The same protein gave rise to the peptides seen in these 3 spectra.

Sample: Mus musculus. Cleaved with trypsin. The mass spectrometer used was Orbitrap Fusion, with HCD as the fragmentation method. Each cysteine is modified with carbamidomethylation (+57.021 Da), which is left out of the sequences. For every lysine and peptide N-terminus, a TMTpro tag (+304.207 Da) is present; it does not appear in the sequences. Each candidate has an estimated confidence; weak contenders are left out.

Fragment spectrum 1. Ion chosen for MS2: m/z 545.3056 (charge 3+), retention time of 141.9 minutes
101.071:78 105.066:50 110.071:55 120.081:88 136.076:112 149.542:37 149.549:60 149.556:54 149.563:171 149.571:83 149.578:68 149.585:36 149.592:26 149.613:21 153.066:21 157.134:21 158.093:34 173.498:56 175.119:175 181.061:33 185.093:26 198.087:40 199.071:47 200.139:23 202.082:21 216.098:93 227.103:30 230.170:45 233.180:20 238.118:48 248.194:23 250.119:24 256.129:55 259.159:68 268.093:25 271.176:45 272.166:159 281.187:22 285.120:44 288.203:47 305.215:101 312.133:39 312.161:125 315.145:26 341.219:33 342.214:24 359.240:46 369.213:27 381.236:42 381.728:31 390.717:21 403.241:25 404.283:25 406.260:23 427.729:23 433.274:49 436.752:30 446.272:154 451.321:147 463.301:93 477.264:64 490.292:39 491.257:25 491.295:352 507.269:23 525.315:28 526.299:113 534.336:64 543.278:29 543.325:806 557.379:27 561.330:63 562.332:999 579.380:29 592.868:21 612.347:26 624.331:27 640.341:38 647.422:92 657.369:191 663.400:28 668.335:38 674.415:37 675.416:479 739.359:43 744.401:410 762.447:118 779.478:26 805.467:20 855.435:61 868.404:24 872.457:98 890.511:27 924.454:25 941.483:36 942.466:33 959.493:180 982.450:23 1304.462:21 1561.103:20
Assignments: 175.119 = y1 +R | 288.203 = y2 +L | 359.240 = y3 +A | 446.272 = y4 +S | 543.325 = y5 +P | 272.166 = y5 2+ | 657.369 = y6 +N | 744.401 = y7 +S | 872.457 = y8 +Q | 959.493 = y9 +S | 491.295 = b1 +W | 562.332 = b2 +A | 675.416 = b3 +L | 762.447 = b4 +S | 890.511 = b5 +Q | 158.093 = y1-NH3 | 271.176 = y2-NH3 | 342.214 = y3-NH3 | 525.315 = y5-H2O | 526.299 = y5-NH3 | 640.341 = y6-NH3 | 855.435 = y8-NH3 | 427.729 = y8-H2O 2+ | 941.483 = y9-H2O | 942.466 = y9-NH3 | 463.301 = a1 | 534.336 = a2 | 647.422 = a3 | 185.093 = int. PS | 198.087 = int. SQ-H2O | 202.082 = int. SN | 216.098 = int. SQ | 238.118 = int. PSA-H2O | 256.129 = int. PSA | 369.213 = int. PSAL | 101.071 = Imm-Q | 305.215 = cleaved tag
Candidates:
  WALSQSNPSALR: very high, 99%

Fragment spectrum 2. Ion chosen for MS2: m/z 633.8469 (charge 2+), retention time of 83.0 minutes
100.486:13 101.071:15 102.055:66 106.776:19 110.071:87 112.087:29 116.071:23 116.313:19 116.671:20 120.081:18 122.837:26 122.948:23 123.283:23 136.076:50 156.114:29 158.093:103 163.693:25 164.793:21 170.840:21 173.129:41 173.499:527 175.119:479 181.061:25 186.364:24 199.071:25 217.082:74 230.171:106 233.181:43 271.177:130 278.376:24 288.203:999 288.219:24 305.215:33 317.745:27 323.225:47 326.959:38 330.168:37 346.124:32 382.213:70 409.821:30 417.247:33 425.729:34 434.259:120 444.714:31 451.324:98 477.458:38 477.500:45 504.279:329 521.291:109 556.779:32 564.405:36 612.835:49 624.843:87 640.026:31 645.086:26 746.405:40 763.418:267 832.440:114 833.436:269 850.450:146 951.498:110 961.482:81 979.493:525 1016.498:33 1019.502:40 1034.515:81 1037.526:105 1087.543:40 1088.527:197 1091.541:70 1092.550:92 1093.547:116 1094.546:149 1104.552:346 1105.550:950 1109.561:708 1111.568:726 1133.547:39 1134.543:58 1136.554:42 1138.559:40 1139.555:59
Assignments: 175.119 = y1 +R | 288.203 = y2 +I | 417.247 = y3 +E | 504.279 = y4 +S | 746.405 = y6 +IE | 833.436 = y7 +S | 434.259 = b1 +E | 521.291 = b2 +S | 763.418 = b4 +IE | 850.450 = b5 +S | 979.493 = b6 +E | 158.093 = y1-NH3 | 271.177 = y2-NH3 | 832.440 = b5-H2O | 961.482 = b6-H2O | 951.498 = a6 | 624.843 = parent-H2O 2+ | 330.168 = int. SIE | 346.124 = int. ESE | 102.055 = Imm-E | 112.087 = Imm-R-NH3 | 305.215 = cleaved tag
Candidates:
  ESIESEIR: very high, 99%

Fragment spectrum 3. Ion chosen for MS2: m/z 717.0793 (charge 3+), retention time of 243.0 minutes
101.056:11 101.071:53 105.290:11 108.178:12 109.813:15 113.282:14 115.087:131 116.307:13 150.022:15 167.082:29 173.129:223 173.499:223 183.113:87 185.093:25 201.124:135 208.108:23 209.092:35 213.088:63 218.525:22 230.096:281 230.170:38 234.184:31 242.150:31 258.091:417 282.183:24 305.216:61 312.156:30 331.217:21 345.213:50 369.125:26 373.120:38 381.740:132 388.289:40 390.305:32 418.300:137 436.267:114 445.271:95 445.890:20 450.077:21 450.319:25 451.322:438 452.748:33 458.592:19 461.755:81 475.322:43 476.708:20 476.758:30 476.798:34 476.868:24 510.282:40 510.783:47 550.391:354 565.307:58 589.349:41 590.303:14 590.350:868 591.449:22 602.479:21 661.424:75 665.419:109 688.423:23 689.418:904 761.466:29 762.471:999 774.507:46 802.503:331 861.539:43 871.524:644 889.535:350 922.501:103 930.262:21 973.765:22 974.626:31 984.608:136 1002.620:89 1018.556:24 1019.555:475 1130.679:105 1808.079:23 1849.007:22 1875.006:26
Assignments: 451.322 = y1 +K | 550.391 = y2 +V | 665.419 = y3 +D | 762.471 = y4 +P | 381.740 = y4 2+ | 922.501 = y5 +C | 461.755 = y5 2+ | 1019.555 = y6 +P | 510.282 = y6 2+ | 418.300 = b1 +L | 475.322 = b2 +G | 590.350 = b3 +D | 689.418 = b4 +V | 802.503 = b5 +I | 889.535 = b6 +S | 1002.620 = b7 +I | 1130.679 = b8 +Q | 452.748 = y5-H2O 2+ | 565.307 = y7-H2O 2+ | 871.524 = b6-H2O | 984.608 = b7-H2O | 390.305 = a1 | 661.424 = a4 | 774.507 = a5 | 861.539 = a6 | 974.626 = a7 | 173.129 = int. IS-CO | 183.113 = int. IS-H2O | 185.093 = int. PD-CO | 201.124 = int. IS | 213.088 = int. PD | 230.096 = int. PC-CO | 242.150 = int. IQ | 258.091 = int. PC | 312.156 = int. PDV | 373.120 = int. CPD | 101.071 = Imm-Q | 305.216 = cleaved tag | 510.783 = y6 2+ isotope
Candidates:
  LGDVISIQPCPDVK: very high, 99%

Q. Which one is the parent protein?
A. Transitional endoplasmic reticulum ATPase (Vcp, Q01853).

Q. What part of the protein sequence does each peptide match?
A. LGDVISIQPCPDVK (96-109), WALSQSNPSALR (454-465), ESIESEIR (701-708).

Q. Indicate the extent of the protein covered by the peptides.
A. Residues covered: 34; residues in the protein: 806; coverage: 4%.